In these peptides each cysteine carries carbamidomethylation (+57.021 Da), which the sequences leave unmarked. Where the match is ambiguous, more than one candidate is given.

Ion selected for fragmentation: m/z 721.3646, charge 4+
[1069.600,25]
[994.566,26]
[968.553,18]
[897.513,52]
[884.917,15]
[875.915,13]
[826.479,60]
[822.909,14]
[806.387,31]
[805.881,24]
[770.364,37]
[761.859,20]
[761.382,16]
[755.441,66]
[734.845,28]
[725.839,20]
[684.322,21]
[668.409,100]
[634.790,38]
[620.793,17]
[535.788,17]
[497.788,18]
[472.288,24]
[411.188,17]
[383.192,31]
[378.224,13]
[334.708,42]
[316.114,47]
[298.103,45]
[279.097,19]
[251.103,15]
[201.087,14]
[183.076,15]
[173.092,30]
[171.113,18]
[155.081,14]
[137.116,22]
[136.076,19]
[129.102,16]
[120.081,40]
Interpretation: EADLPMTAASHSSAFTPVTAAASPVSLPR 0.90
PTMs: none
Chemical formula: C125H200N34O42S
Calculated mass: 2881.4280 Da
Precursor mass error: +0.4 ppm
Intensity explained: 54%
Backbone bonds with an ion: 9 of 28
From protein: DDB1- and CUL4-associated factor 1 (DCAF1, Q9Y4B6)
Organism: Homo sapiens
Precursor neutral mass: 2881.429 Da
Peak labels: y4 = 472.288, y6 +PV = 668.409, y6++ = 334.708, y7 +S = 755.441, y7++ = 378.224, y8 +A = 826.479, y9 +A = 897.513, y10 +A = 968.553, y11 +T = 1069.600, b2 +EA = 201.087, b3 +D = 316.114, b2-H2O = 183.076, b3-H2O = 298.103, b4-H2O = 411.188, a2 = 173.092, imm. F = 120.081

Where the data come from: Biological source: Homo sapiens. Conditions of this sample: material: cells; strain: 143B.TK- and its rho0 derivative (mixed); method: SILAC labelling, Q Exactive; silac mix: rho0 cells versus parental 143B.TK- cells. Enzyme used for proteolysis: trypsin. Fragmentation method: HCD.